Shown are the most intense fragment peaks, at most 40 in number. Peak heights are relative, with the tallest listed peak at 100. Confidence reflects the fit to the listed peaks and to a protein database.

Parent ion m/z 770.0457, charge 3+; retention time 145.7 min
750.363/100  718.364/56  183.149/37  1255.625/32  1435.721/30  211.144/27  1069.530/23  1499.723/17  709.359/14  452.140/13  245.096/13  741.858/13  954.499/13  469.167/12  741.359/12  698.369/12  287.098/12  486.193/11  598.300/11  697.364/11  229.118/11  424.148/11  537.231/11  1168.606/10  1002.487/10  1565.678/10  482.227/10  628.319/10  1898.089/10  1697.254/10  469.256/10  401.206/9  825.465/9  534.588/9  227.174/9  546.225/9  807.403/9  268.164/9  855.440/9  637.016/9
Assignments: y3 +FFR at 469.256, y4 +E at 598.300, y5 +V at 697.364, y6 +K at 825.465, y7 +E at 954.499, y8 +D at 1069.530, y9 +V at 1168.606, y10 +S at 1255.625, y10^2 at 628.319, y12 +PM[Oxidation] at 1499.723, y12^2 at 750.363, y14^2 +PI at 855.440, b3 +DGN at 287.098, b5 +QA at 486.193, y12-CH4SO at 1435.721, y12-CH4SO^2 at 718.364, y12-H2O^2 at 741.359, y12-NH3^2 at 741.858, b5-NH3 at 469.167, int LP-CO at 183.149, int LP at 211.144, int VE at 229.118, int PM[Oxidation] at 245.096, int PM[Oxidation]SVD at 546.225
Proposed sequence: DGNQALPIPM[Oxidation]SVDEKVEFFR (prob. 0.99)
Molecular formula: C102H158N26O33S
Monoisotopic mass: 2307.1205 Da
Precursor mass error: -2.3 ppm
Matched intensity: 75%
Backbone bonds with an ion: 12 of 19
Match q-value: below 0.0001
Measured neutral mass: 2307.115 Da
Residues whose order the peaks leave open: D1-N3, Q4-A5, P7-I8, P9-M10, F18-R20

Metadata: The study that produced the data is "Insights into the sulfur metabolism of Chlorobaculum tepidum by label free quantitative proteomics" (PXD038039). The biological material was derived from Chlorobaculum tepidum TLS. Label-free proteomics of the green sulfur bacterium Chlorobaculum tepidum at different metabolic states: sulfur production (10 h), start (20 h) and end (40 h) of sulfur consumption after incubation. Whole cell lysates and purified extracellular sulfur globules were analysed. The sample: material: whole cell lysate; time: 20 hours post incubation. Digestion enzyme: trypsin. Fragmentation mode: HCD.